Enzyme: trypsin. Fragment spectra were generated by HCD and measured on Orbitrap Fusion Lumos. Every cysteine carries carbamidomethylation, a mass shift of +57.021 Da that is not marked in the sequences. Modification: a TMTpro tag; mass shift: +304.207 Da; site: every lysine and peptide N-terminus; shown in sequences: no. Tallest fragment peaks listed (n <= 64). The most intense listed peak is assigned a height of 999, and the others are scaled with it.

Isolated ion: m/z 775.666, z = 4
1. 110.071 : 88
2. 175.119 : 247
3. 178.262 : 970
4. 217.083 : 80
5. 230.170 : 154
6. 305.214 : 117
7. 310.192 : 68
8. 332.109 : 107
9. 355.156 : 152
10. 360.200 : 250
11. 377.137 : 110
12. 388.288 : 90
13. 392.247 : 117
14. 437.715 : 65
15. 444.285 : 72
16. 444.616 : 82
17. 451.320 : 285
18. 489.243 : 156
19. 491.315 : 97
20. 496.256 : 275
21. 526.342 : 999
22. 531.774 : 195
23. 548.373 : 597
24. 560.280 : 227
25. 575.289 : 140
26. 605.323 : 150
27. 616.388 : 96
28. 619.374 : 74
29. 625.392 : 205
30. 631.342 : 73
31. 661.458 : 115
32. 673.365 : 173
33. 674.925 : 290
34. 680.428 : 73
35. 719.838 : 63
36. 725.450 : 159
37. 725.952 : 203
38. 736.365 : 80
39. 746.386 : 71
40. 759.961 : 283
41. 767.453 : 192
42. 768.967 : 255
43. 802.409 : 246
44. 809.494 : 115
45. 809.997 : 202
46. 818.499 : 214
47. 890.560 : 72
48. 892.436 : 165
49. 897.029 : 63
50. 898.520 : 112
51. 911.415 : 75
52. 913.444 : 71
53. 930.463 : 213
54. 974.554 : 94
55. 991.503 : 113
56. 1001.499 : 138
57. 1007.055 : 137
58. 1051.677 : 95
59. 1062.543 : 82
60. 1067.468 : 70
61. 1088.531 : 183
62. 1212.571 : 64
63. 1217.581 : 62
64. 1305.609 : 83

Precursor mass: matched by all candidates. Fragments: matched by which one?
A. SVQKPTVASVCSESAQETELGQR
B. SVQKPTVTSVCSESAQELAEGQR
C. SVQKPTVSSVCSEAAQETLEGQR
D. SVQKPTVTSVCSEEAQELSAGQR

Answer: B
Per candidate, the matched b and y ions number 9 for A, 21 for B, 10 for C and 16 for D.

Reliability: 99%
Assigned peaks:
175.12	y1
217.08	SE internal
305.21	cleaved tag
360.20	y3
392.25	b1
489.24	y4
491.32	b2
526.34	b4++
560.28	y5
616.39	b6-H2O++
619.37	b3
625.39	b6++
673.37	y6
674.93	b7++
725.45	b8++
725.95	b8++ M+1
759.96	b9-H2O++
768.97	b9++
802.41	y7
809.49	b10-H2O++
810.00	b10-H2O++ M+1
818.50	b10++
898.52	b11++
913.44	y8-NH3
930.46	y8
1001.50	y9
1051.68	b4
1088.53	y10
1217.58	y11